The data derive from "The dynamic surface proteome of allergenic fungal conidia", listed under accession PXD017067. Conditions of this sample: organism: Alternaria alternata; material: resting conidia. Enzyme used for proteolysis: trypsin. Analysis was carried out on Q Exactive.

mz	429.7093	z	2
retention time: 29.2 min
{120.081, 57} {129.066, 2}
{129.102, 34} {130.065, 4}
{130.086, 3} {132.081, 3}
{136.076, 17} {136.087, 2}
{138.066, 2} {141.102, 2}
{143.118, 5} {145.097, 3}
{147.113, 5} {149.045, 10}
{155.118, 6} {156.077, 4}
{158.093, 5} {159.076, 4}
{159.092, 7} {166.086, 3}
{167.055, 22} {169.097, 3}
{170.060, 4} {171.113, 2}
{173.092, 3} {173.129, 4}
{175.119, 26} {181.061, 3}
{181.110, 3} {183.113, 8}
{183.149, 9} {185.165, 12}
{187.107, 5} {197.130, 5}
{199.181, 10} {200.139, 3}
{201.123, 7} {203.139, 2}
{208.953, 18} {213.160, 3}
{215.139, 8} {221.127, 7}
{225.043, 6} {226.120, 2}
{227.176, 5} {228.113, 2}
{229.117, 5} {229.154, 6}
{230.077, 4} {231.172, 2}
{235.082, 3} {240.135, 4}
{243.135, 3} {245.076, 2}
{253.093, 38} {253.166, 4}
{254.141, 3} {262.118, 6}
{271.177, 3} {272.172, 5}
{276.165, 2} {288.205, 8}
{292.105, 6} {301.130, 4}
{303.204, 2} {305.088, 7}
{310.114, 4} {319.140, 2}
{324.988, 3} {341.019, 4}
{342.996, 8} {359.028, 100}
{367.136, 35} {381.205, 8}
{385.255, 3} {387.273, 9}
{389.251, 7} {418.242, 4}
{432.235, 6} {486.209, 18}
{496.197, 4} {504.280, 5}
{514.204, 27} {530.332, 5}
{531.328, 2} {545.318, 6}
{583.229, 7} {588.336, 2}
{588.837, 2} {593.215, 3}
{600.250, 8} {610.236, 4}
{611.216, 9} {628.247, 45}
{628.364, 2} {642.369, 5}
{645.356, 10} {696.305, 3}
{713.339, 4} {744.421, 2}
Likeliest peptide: HDGGFNIV, 95%
Molecular formula: C38H55N11O12; Theoretical neutral mass: 857.4032 Da; Explained intensity: 33%; Bonds covered: 5 of 7; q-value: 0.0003; Termini: one end was not made by the enzyme
Explained peaks:
120.081: immonium F
628.247: b6
253.093: b2
367.136: b4
514.204: b5
486.209: a5
611.216: b6-NH3
600.250: a6
292.105: b3-H2O
262.118: internal GGF
496.197: b5-H2O
230.077: internal DGG
610.236: b6-H2O
310.114: b3
213.160: y2-H2O
235.082: b2-H2O
231.172: y2
319.140: internal GFN